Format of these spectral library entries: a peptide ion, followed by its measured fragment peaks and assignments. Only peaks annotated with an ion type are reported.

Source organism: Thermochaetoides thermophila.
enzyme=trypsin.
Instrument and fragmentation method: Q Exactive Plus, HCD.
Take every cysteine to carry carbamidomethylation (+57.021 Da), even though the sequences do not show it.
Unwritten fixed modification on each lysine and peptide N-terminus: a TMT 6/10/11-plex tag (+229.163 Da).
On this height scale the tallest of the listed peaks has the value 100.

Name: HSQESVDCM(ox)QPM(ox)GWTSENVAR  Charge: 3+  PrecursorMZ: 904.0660
mass=133.043;height=17.35 [Imm-C(cam)] / mass=175.119;height=35.84 [y1] / mass=230.170;height=47.24 [whole tag] / mass=245.095;height=21.34 [internal PM(ox)] / mass=246.155;height=15.47 [y2]
mass=356.185;height=13.39 [b4++] / mass=367.229;height=25.20 [b1] / mass=390.694;height=21.95 [b5-H2O++] / mass=399.701;height=21.00 [b5++] / mass=440.230;height=11.61 [b6-H2O++]
mass=459.267;height=19.71 [y4] / mass=506.748;height=25.98 [b7++] / mass=582.320;height=14.49 [b3] / mass=586.766;height=10.58 [b8++] / mass=588.307;height=10.49 [y5]
mass=600.295;height=10.38 [y11-CH4SO++] / mass=632.293;height=20.85 [y11++] / mass=675.342;height=42.16 [y6] / mass=711.362;height=25.63 [b4] / mass=776.389;height=77.78 [y7]
mass=780.383;height=12.10 [b5-H2O] / mass=798.395;height=38.99 [b5] / mass=869.469;height=19.24 [a6] / mass=879.445;height=11.53 [b6-H2O] / mass=897.462;height=34.52 [b6]
mass=962.465;height=27.59 [y8] / mass=1012.489;height=78.03 [b7] / mass=1019.492;height=75.59 [y9] / mass=1199.580;height=100.00 [y11-CH4SO] / mass=1263.580;height=31.67 [y11]
mass=1319.553;height=13.68 [b9] / mass=1447.621;height=9.92 [b10]
Confidence: 99%

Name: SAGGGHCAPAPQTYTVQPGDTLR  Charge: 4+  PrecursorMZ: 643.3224
mass=110.071;height=5.77 [Imm-H] / mass=136.076;height=30.81 [Imm-Y] / mass=169.097;height=3.06 [internal AP] / mass=173.129;height=6.80 [internal TV-CO] / mass=175.119;height=11.16 [y1]
mass=201.124;height=3.17 [internal TV] / mass=226.119;height=17.25 [internal PQ] / mass=230.171;height=3.69 [whole tag] / mass=237.124;height=6.83 [internal TY-CO] / mass=247.108;height=4.42 [internal TY-H2O]
mass=265.118;height=3.52 [internal TY] / mass=270.108;height=3.42 [internal PGD] / mass=309.156;height=17.20 [internal PQT-H2O] / mass=327.166;height=8.16 [internal PQT] / mass=329.680;height=8.47 [y6++]
mass=348.685;height=8.15 [b6++] / mass=384.703;height=6.46 [y7-H2O++] / mass=389.251;height=20.65 [y3] / mass=394.208;height=4.31 [internal PAPQ] / mass=428.700;height=19.70 [b7++]
mass=464.219;height=50.63 [b8++] / mass=504.276;height=3.87 [y4] / mass=512.746;height=8.75 [b9++] / mass=548.264;height=91.36 [b10++] / mass=559.304;height=9.80 [b5]
mass=561.299;height=14.42 [y5] / mass=641.327;height=6.07 [y6-NH3] / mass=658.353;height=100.00 [y6] / mass=660.820;height=26.98 [b12++] / mass=668.368;height=3.00 [a6]
mass=696.363;height=13.01 [b6] / mass=702.339;height=27.17 [b13-H2O++] / mass=711.345;height=9.65 [b13++] / mass=768.401;height=7.35 [y7-H2O] / mass=769.387;height=17.33 [y7-NH3]
mass=786.412;height=28.00 [y7] / mass=834.395;height=16.89 [b15-H2O++] / mass=856.396;height=13.24 [b7] / mass=885.480;height=19.27 [y8] / mass=899.438;height=4.80 [a8]
mass=927.432;height=26.22 [b8] / mass=986.528;height=20.04 [y9] / mass=1067.528;height=5.07 [a10] / mass=1095.522;height=20.18 [b10] / mass=1149.592;height=5.41 [y10]
mass=1250.645;height=3.83 [y11]
Confidence: 99%

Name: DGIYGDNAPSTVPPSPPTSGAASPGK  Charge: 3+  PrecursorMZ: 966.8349
mass=136.076;height=11.66 [Imm-Y] / mass=141.102;height=27.25 [internal AP-CO] / mass=167.081;height=7.15 [internal PS-H2O] / mass=169.097;height=45.41 [internal AP] / mass=185.092;height=8.17 [internal PS]
mass=195.113;height=7.66 [internal PP] / mass=230.170;height=62.06 [whole tag] / mass=282.144;height=14.69 [internal PPS] / mass=345.197;height=7.10 [b1] / mass=376.276;height=17.25 [y1]
mass=487.309;height=10.96 [a3] / mass=515.303;height=17.33 [b3] / mass=530.350;height=43.29 [y3] / mass=599.836;height=49.61 [y11++] / mass=617.380;height=13.27 [y4]
mass=678.367;height=13.26 [b4] / mass=688.420;height=11.04 [y5] / mass=740.405;height=81.35 [y14++] / mass=740.907;height=100.00 [y14++ M+1] / mass=816.479;height=11.75 [y7]
mass=850.416;height=20.29 [b6] / mass=903.510;height=7.83 [y8] / mass=923.495;height=10.17 [y18-H2O++] / mass=964.458;height=29.47 [b7] / mass=1007.498;height=12.95 [a8]
mass=1035.494;height=57.13 [b8] / mass=1082.568;height=12.68 [y21++] / mass=1101.616;height=11.30 [y10] / mass=1181.635;height=16.31 [y11-NH3] / mass=1198.663;height=24.29 [y11]
mass=1285.697;height=8.89 [y12] / mass=1302.609;height=11.33 [b11-H2O] / mass=1320.628;height=11.80 [b11] / mass=1321.629;height=12.88 [b11 M+1] / mass=1419.698;height=9.75 [b12]
mass=1420.701;height=9.89 [b12 M+1] / mass=1479.804;height=16.50 [y14] / mass=1480.800;height=18.04 [y14 M+1]
Confidence: 99%